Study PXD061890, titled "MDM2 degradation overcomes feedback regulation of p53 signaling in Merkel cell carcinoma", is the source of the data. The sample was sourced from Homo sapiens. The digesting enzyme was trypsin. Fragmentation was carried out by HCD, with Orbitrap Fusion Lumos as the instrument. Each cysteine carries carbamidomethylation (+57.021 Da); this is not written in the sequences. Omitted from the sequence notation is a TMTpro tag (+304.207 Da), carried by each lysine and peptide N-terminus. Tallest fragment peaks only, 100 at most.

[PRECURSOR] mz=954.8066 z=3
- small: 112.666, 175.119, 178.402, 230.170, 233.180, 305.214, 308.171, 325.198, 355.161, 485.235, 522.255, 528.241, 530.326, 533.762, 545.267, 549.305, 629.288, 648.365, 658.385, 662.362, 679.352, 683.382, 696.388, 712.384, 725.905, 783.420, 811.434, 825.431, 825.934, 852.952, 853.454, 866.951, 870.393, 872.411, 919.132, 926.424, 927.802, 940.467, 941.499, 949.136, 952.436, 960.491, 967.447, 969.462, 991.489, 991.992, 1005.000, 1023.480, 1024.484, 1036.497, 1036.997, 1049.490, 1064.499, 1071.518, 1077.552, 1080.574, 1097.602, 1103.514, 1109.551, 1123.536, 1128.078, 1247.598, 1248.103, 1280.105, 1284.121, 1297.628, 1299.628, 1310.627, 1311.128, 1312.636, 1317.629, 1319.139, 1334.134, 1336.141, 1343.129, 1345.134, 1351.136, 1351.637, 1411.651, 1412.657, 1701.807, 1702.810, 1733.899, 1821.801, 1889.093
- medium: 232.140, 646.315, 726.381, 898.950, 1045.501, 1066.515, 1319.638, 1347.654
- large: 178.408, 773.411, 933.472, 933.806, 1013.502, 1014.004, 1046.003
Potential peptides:
  PQQDPARPQEPTM(ox)PPPETPSEGR (confidence 99%)
Modified residues: oxidation on M13
Chemical formula: C115[13C]7H193N33[15N]2O42S
Intensity explained: 57%
Bonds covered: 14 of 22
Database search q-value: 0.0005
Neutral mass: 2861.398 Da
Order taken from the database: P1-Q2, P5-A6, P8-E10, P11-T12, P16-E17, P19-E21
Ion assignments:
* 175.119 = y1
* 232.140 = y2
* 305.214 = intact tag
* 325.198 = internal-PAR
* 355.161 = internal-PQE
* 485.235 = y9++
* 522.255 = internal-PPPET
* 528.241 = y5-NH3
* 530.326 = b2
* 533.762 = y10++
* 545.267 = y5
* 549.305 = b7++
* 629.288 = y6-NH3
* 646.315 = y6
* 658.385 = b3
* 679.352 = internal-PARPQE
* 726.381 = b10++
* 773.411 = b4
* 825.431 = b12++
* 825.934 = b12++ isotope
* 872.411 = y8
* 898.950 = b13++
* 933.472 = prec-CH4SO+++
* 941.499 = b6
* 949.136 = prec-NH3+++
* 952.436 = y9-NH3
* 969.462 = y9
* 1013.502 = y19-CH4SO++
* 1014.004 = y19-CH4SO++ isotope
* 1036.497 = y19-H2O++
* 1036.997 = y19-NH3++
* 1045.501 = y19++
* 1046.003 = y19++ isotope
* 1049.490 = y10-NH3
* 1066.515 = y10
* 1080.574 = b7-NH3
* 1097.602 = b7
* 1336.141 = b22-NH3++
* 1347.654 = y13-CH4SO
* 1411.651 = y13
* 1412.657 = y13 isotope
* 1701.807 = y16-CH4SO
* 1702.810 = y16-CH4SO isotope